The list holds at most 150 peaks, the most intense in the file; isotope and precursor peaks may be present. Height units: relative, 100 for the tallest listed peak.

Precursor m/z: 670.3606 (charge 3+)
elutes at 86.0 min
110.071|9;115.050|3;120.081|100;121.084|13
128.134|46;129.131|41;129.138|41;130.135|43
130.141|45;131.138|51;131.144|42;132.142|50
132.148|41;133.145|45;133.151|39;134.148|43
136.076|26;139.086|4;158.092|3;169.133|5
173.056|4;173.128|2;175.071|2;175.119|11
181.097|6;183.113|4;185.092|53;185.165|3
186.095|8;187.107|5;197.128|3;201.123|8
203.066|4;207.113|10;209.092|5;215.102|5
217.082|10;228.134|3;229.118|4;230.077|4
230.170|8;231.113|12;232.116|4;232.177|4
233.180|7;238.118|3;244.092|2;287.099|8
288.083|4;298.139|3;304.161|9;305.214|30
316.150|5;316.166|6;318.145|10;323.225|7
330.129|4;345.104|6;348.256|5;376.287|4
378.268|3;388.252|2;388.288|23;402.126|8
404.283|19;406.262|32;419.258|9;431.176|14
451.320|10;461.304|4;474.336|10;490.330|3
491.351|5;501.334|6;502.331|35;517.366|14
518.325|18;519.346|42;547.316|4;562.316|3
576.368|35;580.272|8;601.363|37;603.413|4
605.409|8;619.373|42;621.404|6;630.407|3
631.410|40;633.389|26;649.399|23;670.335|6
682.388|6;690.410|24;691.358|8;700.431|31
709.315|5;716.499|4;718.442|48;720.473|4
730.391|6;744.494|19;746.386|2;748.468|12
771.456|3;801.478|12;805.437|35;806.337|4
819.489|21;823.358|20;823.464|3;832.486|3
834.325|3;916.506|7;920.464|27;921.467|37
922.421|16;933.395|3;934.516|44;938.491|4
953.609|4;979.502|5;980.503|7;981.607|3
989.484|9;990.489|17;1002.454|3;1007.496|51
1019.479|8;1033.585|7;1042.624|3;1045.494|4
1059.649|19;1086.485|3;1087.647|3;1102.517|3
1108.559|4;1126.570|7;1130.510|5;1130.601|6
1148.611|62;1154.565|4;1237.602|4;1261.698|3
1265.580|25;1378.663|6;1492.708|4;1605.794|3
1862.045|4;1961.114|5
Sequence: [TMTpro]-VLNLYT[Dehydrated]PVNEFEER (fairly confident)
Formula: C86[13C]7H142N20[15N]2O27; Monoisotopic mass: 2008.0590 Da; Error: +0.5 ppm; Matched intensity: 43%; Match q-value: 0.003; Order taken from the database: F11-E12
Fragment matches: 120.081: F immonium | 131.138: tag reporter | 132.142: tag reporter | 128.134: tag reporter | 133.145: tag reporter | 130.141: tag reporter | 134.148: tag reporter | 130.135: tag reporter | 131.144: tag reporter | 129.138: tag reporter | 129.131: tag reporter | 132.148: tag reporter | 631.410: b3+ | 133.151: tag reporter | 305.214: whole tag | 136.076: Y immonium | 1265.580: y10+ | 823.358: y6+ | 744.494: b4+ | 404.283: b1+ | 1059.649: a7+ | 922.421: y7+ | 517.366: b2+ | 121.084: F immonium isotope | 175.119: y1+ | 304.161: y2+ | 1019.479: y8+ | 580.272: y4+ | 1378.663: y11+ | 709.315: y5+ | 376.287: a1+ | 716.499: a4+ | 603.413: a3+ | 806.337: y6-NH3+ | 1492.708: y12+ | 1087.647: b7+ | 158.092: y1-NH3+ | 1002.454: y8-NH3+ | 1605.794: y13+ | 1102.517: y9+

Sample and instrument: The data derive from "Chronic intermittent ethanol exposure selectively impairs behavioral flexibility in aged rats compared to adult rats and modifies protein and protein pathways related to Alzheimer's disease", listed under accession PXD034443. The sample was sourced from Rattus norvegicus. Experimental condition: material: hippocampus; time: aged (70 weeks old at start); tmt mix: ethanol gavage and water gavage rats; fraction: 17. The protein sample was treated with trypsin for digestion. What were the spectra measured on? Q Exactive HF.